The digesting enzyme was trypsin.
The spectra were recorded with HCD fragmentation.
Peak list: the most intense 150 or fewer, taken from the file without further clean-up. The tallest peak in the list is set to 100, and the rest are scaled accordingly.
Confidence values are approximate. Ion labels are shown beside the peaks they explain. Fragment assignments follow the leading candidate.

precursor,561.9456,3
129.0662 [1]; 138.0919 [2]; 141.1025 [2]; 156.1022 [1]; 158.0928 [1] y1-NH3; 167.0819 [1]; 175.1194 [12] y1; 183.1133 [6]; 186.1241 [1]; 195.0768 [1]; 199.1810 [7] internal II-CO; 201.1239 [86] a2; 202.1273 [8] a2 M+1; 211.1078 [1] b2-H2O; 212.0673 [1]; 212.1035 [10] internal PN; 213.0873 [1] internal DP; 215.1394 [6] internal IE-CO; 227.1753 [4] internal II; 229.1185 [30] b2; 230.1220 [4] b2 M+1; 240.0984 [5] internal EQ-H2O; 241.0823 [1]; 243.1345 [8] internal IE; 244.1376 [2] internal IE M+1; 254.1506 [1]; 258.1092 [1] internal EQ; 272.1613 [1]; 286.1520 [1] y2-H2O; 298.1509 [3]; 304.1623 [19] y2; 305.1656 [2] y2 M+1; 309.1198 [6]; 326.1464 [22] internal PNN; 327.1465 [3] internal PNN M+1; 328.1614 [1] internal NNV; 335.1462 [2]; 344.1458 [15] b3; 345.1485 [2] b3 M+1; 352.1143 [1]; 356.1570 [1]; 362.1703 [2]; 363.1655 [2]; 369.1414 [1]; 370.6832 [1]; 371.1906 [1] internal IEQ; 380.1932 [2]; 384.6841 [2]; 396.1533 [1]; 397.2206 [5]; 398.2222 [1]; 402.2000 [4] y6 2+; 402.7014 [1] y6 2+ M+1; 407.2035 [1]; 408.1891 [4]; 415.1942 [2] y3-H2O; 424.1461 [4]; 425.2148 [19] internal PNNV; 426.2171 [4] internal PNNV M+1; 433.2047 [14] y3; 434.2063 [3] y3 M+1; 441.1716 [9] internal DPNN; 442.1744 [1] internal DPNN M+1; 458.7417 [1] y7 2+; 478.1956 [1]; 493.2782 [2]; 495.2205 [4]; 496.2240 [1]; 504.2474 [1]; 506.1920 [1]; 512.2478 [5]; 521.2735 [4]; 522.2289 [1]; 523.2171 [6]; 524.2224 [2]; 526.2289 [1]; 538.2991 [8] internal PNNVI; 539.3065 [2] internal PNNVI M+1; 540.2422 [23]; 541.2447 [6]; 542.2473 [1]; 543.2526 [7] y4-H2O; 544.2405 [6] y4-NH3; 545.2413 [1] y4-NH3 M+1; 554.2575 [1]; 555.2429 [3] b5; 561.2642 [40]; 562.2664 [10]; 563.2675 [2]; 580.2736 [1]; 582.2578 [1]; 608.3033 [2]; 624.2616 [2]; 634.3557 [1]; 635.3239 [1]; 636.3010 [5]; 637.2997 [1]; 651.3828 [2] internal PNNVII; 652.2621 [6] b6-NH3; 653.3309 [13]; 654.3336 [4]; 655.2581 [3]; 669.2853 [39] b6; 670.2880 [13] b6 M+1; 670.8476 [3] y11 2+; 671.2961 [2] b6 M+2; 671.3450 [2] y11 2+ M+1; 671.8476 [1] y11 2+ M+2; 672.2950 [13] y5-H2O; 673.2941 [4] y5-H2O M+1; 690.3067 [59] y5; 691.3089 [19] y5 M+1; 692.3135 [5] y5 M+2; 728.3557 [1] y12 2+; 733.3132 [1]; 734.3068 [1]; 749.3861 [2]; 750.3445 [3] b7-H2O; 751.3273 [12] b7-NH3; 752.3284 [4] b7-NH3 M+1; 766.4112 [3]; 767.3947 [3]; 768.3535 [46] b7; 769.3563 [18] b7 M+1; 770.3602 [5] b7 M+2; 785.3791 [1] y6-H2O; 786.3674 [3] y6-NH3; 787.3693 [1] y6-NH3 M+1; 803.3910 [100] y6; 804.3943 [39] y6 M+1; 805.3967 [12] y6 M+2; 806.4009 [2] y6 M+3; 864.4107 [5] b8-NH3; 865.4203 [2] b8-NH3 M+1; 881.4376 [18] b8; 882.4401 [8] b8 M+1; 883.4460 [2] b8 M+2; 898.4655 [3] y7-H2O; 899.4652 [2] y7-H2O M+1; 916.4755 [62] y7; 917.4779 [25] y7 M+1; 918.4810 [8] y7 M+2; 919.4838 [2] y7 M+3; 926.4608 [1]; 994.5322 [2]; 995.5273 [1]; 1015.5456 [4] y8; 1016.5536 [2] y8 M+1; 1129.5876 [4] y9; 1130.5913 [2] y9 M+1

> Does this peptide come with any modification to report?
No, none to report.

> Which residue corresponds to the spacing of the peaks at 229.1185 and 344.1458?
With a residue mass of 115.0269, aspartate (D) matches the gap of 115.0273.

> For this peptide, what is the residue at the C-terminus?
That is arginine (R).

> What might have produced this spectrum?
- DLDPNNVIIEQEER | 99%

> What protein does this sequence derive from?
Zinc finger CCHC domain-containing protein 17 (ZCCHC17, Q9NP64), residues 97 to 110.

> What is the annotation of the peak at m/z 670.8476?
m/z 670.8476 is due to y11 2+, that is, the last 11 residues (PNNVIIEQEER), charge 2+.

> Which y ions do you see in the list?
y1, y2, y3, y5, y6, y7, y8, y9, y11 and y12.